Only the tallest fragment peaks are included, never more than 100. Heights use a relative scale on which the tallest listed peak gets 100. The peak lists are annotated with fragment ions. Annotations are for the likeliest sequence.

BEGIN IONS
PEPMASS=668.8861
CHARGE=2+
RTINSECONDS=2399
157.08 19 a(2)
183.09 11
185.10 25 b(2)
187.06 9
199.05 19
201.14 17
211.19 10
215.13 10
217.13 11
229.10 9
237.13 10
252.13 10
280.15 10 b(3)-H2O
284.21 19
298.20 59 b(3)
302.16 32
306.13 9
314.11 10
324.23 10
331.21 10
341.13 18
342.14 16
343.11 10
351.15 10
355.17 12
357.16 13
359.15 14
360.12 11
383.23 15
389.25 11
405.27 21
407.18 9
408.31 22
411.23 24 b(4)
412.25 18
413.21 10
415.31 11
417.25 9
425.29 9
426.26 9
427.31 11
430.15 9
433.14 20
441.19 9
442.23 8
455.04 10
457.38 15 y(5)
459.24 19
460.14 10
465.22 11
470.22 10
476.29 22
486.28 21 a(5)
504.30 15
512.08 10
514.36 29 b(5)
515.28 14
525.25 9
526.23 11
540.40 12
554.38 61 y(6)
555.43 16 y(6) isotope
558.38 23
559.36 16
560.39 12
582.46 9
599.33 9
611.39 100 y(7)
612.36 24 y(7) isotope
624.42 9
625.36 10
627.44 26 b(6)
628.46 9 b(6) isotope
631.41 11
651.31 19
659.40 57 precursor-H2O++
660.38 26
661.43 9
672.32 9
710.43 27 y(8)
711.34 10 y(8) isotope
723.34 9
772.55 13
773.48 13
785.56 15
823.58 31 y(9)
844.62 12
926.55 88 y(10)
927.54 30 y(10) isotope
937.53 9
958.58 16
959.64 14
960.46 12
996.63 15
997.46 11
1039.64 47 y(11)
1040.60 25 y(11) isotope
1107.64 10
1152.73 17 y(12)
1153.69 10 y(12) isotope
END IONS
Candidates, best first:
* SPIICLVGPPGVGK [almost certain, 99%]
PTMs: none
Molecular formula: C61H105N15O16S
Intensity explained: 45%
Cleavages seen: 8 of 13

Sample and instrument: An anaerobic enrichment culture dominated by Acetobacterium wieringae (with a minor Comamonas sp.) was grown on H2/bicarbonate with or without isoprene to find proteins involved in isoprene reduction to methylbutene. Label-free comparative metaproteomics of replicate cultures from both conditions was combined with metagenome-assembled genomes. The sample: organism: enrichment culture (Acetobacterium wieringae and Comamonas sp.); material: cells; medium: H2/bicarbonate minimal medium; treatment: isoprene; time: 10 days. Proteins were subjected to digestion with trypsin. Instrument and fragmentation method: Orbitrap Fusion Lumos, HCD. The fragment scans are low resolution (about ±0.5 m/z).